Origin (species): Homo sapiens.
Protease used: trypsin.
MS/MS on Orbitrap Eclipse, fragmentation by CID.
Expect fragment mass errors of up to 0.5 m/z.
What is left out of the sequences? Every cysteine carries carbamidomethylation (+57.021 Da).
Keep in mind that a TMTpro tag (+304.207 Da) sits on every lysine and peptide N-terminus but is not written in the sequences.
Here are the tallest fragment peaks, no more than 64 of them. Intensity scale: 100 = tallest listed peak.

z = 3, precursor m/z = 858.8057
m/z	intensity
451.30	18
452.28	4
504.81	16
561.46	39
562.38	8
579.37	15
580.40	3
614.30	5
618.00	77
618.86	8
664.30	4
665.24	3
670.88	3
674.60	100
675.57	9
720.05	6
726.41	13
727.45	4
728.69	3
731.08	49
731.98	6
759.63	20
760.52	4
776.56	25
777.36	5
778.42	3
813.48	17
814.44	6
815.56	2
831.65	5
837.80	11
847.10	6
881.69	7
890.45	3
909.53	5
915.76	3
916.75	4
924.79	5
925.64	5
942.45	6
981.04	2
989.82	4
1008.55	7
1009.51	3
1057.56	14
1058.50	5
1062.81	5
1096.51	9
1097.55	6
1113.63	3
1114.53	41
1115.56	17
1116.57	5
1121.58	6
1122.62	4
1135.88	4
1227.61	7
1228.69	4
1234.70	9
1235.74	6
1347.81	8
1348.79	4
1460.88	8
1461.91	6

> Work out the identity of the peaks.
451.30 y1 | 579.37 y2 | 726.41 y3 | 813.48 y4 | 942.45 y5 | 1057.56 y6 | 1114.53 y7 | 1227.61 y8 | 614.30 y8^2 | 670.88 y9^2 | 909.53 b6 | 1008.55 b7 | 504.81 b7^2 | 1121.58 b8 | 1234.70 b9 | 618.00 b9^2 | 1347.81 b10 | 674.60 b10^2 | 1460.88 b11 | 731.08 b11^2 | 759.63 b12^2 | 1096.51 y7-18 | 561.46 y2-18 or b8^2 | 452.28 y1 M+1 | 580.40 y2 M+1 | 814.44 y4 M+1 | 1009.51 b7 M+1 | 1058.50 y6 M+1 | 1115.56 y7 M+1 | 1122.62 b8 M+1 | 1228.69 y8 M+1 | 1235.74 b9 M+1 | 1348.79 b10 M+1 | 1461.91 b11 M+1

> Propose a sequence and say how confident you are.
TGSDLMVLLLLGDESM[Oxidation]QK, very strong

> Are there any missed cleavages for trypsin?
No.